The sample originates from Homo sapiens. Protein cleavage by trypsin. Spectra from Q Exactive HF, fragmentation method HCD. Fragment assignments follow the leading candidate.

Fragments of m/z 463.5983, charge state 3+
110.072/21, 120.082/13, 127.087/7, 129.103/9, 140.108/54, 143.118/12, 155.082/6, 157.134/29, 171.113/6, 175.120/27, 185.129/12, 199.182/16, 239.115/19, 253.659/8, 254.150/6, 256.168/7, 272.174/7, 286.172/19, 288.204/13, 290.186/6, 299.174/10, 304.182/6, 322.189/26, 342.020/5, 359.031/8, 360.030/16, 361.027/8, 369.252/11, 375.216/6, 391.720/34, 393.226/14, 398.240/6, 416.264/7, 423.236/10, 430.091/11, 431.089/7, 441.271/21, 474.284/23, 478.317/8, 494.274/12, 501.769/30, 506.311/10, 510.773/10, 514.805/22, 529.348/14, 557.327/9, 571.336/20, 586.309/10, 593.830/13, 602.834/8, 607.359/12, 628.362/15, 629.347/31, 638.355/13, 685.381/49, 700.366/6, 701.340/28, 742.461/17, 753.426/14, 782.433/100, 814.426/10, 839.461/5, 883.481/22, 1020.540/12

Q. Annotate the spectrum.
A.
- 782.433: y7+
- 685.381: y6+
- 391.720: y7++
- 629.347: y11-H2O++
- 501.769: y9-H2O++
- 157.134: a2+
- 175.120: y1+
- 322.189: K[+56.0262]H internal
- 474.284: y3+
- 883.481: y8+
- 110.072: imm. H
- 571.336: y4+
- 239.115: HT internal
- 286.172: y4++
- 628.362: y5+
- 393.226: AK[+56.0262]H internal
- 638.355: y11++
- 288.204: y2+
- 593.830: y10-H2O++
- 185.129: b2+
- 607.359: b5+
- 1020.540: y9+
- 494.274: AK[+56.0262]HT internal
- 369.252: b3+
- 506.311: b4+
- 423.236: K[+56.0262]HT internal
- 510.773: y9++
- 478.317: a4+
- 253.659: b4++
- 602.834: y10++
- 256.168: AK[+56.0262] internal
- 127.087: PG-CO internal
- 155.082: PG internal
- 304.182: b5++

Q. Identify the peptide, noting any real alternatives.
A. LAK[+56.0262]HTPGGPWIR - probable, 90%

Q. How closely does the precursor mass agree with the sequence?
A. The error is +0.4 ppm relative to the theoretical m/z of 463.5981.